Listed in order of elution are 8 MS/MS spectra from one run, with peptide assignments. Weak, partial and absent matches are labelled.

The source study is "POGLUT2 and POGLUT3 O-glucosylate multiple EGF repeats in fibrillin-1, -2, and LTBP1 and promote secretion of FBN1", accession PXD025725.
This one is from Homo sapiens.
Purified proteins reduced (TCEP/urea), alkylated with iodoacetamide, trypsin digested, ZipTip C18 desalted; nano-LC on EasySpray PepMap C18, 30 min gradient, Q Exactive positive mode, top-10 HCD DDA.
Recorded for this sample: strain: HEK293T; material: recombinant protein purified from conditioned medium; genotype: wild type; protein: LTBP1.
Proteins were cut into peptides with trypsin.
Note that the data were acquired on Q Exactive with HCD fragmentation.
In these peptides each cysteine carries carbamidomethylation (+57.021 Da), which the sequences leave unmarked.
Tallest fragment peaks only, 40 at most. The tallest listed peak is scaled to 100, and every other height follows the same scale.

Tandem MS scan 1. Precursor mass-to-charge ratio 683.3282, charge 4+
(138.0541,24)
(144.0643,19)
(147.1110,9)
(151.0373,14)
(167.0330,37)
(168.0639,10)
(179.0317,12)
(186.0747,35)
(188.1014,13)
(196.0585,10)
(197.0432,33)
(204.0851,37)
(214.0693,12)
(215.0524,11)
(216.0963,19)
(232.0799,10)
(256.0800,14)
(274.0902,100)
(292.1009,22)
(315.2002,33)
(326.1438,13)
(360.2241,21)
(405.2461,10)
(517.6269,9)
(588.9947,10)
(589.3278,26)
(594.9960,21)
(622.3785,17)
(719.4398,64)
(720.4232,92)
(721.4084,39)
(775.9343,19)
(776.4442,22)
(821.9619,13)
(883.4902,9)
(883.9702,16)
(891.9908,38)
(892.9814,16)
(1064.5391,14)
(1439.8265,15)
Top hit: unassigned

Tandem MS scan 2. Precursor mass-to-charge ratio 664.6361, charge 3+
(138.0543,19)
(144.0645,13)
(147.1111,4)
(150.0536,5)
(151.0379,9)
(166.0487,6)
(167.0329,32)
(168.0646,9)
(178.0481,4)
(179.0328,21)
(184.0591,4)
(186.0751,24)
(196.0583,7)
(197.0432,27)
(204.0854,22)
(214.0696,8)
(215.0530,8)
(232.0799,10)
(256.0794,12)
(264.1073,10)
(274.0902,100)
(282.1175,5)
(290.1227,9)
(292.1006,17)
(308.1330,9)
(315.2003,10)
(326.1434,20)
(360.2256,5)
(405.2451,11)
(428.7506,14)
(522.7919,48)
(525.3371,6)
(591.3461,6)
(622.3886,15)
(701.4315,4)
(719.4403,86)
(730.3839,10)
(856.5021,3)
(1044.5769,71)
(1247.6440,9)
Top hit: STHPPPLPAK with O-linked sugar of composition HexNAc1Hex1NeuAc2 (+947.323 Da) (unlocalised)
Assignment confidence: 0.90
Not ruled out: none found
Peak labels:
| m/z | ion |
|---|---|
| 147.1111 | y(1) |
| 315.2003 | y(3) |
| 525.3371 | y(5) |
| 622.3886 | y(6) |
| 719.4403 | y(7) |
| 360.2256 | y(7)++ |
| 856.5021 | y(8) |
| 428.7506 | y(8)++ |
| 326.1434 | b(3) |
| 730.3839 | b(7) |
| 308.1330 | b(3)-H2O |
| 138.0543 | HexNAc fragment oxonium |
| 144.0645 | HexNAc fragment oxonium |
| 168.0646 | HexNAc-2H2O oxonium |
| 186.0751 | HexNAc-H2O oxonium |
| 204.0854 | HexNAc oxonium |
| 274.0902 | NeuAc-H2O oxonium |
| 292.1006 | NeuAc oxonium |
| 522.7919 | Y0++ |
| 1044.5769 | Y0 |
| 1247.6440 | Y1 |
| 405.2451 | internal PPPL |

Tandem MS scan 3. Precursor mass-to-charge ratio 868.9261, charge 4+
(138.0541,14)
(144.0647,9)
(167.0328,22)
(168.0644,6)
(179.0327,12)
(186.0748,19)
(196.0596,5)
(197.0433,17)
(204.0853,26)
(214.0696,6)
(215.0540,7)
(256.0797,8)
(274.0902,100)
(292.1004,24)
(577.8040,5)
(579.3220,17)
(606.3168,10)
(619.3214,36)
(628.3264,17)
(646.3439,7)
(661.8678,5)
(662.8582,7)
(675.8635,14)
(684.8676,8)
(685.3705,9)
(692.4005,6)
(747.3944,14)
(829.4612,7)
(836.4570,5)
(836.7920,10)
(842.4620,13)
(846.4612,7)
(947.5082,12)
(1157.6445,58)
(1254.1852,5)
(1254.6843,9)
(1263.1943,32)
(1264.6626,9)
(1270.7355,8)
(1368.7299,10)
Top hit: ALGTHVIHSTHTLPLTVTSQQGVK, carrying O-linked sugar of composition HexNAc1Hex1NeuAc2 (+947.323 Da) at an undetermined site
Assignment confidence: 0.90
Not ruled out: none found
Peak labels:
| m/z | ion |
|---|---|
| 646.3439 | y(6) |
| 747.3944 | y(7) |
| 846.4612 | y(8) |
| 947.5082 | y(9) |
| 1157.6445 | y(11) |
| 1270.7355 | y(12) |
| 579.3220 | b(6) |
| 692.4005 | b(7) |
| 829.4612 | b(8) |
| 577.8040 | b(11)++ |
| 628.3264 | b(12)++ |
| 1368.7299 | b(13) |
| 684.8676 | b(13)++ |
| 619.3214 | b(12)-H2O++ |
| 675.8635 | b(13)-H2O++ |
| 138.0541 | HexNAc fragment oxonium |
| 144.0647 | HexNAc fragment oxonium |
| 168.0644 | HexNAc-2H2O oxonium |
| 186.0748 | HexNAc-H2O oxonium |
| 204.0853 | HexNAc oxonium |
| 274.0902 | NeuAc-H2O oxonium |
| 292.1004 | NeuAc oxonium |
| 842.4620 | Y0+++ |
| 1263.1943 | Y0++ |
| 685.3705 | b(13)++ iso1 |

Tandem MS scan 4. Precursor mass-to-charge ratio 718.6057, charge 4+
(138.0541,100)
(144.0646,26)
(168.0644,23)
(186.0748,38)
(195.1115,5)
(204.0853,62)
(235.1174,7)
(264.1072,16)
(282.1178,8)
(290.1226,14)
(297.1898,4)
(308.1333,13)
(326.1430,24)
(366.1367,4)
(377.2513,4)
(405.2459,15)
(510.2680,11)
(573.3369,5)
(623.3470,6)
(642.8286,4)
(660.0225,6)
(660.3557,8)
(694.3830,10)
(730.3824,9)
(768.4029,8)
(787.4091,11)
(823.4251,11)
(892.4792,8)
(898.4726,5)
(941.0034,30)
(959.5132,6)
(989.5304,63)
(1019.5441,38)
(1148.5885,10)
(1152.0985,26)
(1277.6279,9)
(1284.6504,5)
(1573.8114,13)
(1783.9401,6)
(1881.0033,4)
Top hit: STHPPPLPAKEEPVEALTFSR with O-linked sugar of composition HexNAc2Hex1 (+568.212 Da) (unlocalised)
Assignment confidence: 0.90
Not ruled out: none found
Peak labels:
| m/z | ion |
|---|---|
| 510.2680 | y(4) |
| 623.3470 | y(5) |
| 694.3830 | y(6) |
| 823.4251 | y(7) |
| 1019.5441 | y(9) |
| 1148.5885 | y(10) |
| 1277.6279 | y(11) |
| 1573.8114 | y(14) |
| 787.4091 | y(14)++ |
| 1783.9401 | y(16) |
| 892.4792 | y(16)++ |
| 1881.0033 | y(17) |
| 941.0034 | y(17)++ |
| 989.5304 | y(18)++ |
| 660.0225 | y(18)+++ |
| 326.1430 | b(3) |
| 730.3824 | b(7) |
| 898.4726 | b(9) |
| 1284.6504 | b(12) |
| 642.8286 | b(12)++ |
| 308.1333 | b(3)-H2O |
| 138.0541 | HexNAc fragment oxonium |
| 144.0646 | HexNAc fragment oxonium |
| 168.0644 | HexNAc-2H2O oxonium |
| 186.0748 | HexNAc-H2O oxonium |
| 204.0853 | HexNAc oxonium |
| 366.1367 | HexHexNAc oxonium |
| 768.4029 | Y0+++ |
| 1152.0985 | Y0++ |
| 195.1115 | internal PP |
| 235.1174 | internal HP |
| 297.1898 | internal PAK |
| 405.2459 | internal PPPL |
| 573.3369 | internal PPPLPA |
| 660.3557 | y(18)+++ iso1 |

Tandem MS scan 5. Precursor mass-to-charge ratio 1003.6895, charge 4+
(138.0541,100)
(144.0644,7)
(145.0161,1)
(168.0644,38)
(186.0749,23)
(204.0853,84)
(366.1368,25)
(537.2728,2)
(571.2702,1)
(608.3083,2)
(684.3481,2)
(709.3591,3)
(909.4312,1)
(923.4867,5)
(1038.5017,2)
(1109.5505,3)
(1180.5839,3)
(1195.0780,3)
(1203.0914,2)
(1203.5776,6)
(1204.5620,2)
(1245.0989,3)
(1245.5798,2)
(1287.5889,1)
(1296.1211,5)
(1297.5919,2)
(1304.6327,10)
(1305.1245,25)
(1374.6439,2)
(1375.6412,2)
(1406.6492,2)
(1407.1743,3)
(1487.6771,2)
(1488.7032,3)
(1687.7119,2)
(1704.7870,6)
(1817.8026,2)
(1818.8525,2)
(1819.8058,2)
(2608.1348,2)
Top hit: no peptide assigned

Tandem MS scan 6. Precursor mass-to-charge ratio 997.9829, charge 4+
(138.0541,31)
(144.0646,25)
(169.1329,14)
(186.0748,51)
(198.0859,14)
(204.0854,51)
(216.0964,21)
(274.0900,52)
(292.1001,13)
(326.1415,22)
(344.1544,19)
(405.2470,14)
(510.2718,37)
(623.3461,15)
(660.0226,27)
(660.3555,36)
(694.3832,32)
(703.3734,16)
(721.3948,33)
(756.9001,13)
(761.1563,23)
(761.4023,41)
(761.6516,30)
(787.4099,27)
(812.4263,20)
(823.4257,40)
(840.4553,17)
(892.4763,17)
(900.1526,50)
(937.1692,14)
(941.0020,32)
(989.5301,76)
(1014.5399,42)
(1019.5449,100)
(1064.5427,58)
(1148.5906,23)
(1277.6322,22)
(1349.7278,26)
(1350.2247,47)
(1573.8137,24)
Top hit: NTQPVAKSTHPPPLPAKEEPVEALTFSR plus O-linked sugar of composition HexNAc1Hex1NeuAc2 (+947.323 Da), site not determined
Assignment confidence: 0.90
Not ruled out: none found
Peak labels:
| m/z | ion |
|---|---|
| 623.3461 | y(5) |
| 694.3832 | y(6) |
| 823.4257 | y(7) |
| 1019.5449 | y(9) |
| 1148.5906 | y(10) |
| 1277.6322 | y(11) |
| 1573.8137 | y(14) |
| 787.4099 | y(14)++ |
| 892.4763 | y(16)++ |
| 941.0020 | y(17)++ |
| 989.5301 | y(18)++ |
| 660.0226 | y(18)+++ |
| 1349.7278 | y(25)++ |
| 900.1526 | y(25)+++ |
| 216.0964 | b(2) |
| 344.1544 | b(3) |
| 1064.5427 | b(10) |
| 198.0859 | b(2)-H2O |
| 326.1415 | b(3)-H2O |
| 721.3948 | b(7)-H2O |
| 138.0541 | HexNAc fragment oxonium |
| 144.0646 | HexNAc fragment oxonium |
| 186.0748 | HexNAc-H2O oxonium |
| 204.0854 | HexNAc oxonium |
| 274.0900 | NeuAc-H2O oxonium |
| 292.1001 | NeuAc oxonium |
| 761.1563 | Y0++++ |
| 1014.5399 | Y0+++ |
| 405.2470 | internal PPPL |
| 660.3555 | y(18)+++ iso1 |
| 761.4023 | Y0++++ iso1 |
| 761.6516 | Y0++++ iso2 |
| 1350.2247 | y(25)++ iso1 |

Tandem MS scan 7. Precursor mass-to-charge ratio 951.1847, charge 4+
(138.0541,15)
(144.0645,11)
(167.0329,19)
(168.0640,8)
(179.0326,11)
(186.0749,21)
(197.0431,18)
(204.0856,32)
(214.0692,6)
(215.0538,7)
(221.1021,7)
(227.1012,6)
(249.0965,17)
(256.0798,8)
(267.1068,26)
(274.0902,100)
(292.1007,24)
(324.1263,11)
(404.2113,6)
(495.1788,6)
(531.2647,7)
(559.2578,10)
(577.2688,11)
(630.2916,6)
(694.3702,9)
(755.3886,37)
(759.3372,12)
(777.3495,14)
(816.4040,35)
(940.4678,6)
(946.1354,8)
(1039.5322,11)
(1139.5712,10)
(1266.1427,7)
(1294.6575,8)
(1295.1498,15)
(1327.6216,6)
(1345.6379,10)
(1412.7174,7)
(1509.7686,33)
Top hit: not identified

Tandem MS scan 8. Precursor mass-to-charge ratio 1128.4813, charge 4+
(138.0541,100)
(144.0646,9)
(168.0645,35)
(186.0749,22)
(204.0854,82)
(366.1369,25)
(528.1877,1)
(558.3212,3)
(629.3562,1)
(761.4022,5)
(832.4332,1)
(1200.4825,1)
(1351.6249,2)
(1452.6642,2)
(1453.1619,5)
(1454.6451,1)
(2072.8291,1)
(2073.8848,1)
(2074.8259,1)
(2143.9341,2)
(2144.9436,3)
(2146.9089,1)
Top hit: no reliable match